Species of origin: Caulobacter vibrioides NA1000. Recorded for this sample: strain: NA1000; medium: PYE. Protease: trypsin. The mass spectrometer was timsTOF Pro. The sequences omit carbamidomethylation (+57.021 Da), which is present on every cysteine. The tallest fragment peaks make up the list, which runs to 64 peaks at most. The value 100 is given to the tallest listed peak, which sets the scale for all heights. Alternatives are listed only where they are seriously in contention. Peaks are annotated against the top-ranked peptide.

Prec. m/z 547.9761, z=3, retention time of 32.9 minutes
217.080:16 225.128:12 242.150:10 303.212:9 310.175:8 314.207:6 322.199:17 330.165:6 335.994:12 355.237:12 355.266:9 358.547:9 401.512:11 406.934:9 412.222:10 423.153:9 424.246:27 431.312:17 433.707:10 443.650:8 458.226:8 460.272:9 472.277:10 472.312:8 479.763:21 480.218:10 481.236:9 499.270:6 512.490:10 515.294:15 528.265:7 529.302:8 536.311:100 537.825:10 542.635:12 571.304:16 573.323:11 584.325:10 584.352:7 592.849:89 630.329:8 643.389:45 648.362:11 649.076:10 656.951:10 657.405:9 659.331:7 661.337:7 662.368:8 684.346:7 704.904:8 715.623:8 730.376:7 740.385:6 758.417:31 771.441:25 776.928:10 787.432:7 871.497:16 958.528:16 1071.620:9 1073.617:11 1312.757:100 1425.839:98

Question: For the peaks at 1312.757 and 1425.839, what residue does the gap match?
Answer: The step is 113.082; leucine or isoleucine (L/I) has residue mass 113.084 and matches it.

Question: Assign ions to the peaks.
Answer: 217.08 b2; 242.15 LQ internal; 303.21 y2; 314.21 LIS internal; 322.20 y5^2; 330.17 b3; 431.31 y3; 458.23 b4; 479.76 y8^2; 529.30 y4-17; 536.31 y9^2; 571.30 b5; 584.35 y10-17^2; 592.85 y10^2; 643.39 y5; 648.36 y11-17^2; 704.90 y12-17^2; 758.42 y6; 871.50 y7; 958.53 y8; 1071.62 y9; 1312.76 y11; 1425.84 y12

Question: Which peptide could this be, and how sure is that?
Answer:
  TDLQLISIDPDKRK [99%]

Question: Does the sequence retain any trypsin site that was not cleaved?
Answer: 2 skipped, after K12 and R13.

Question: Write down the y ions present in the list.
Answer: y2, y3, y5, y6, y7, y8, y9, y10, y11 and y12.

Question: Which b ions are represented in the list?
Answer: b2, b3, b4 and b5.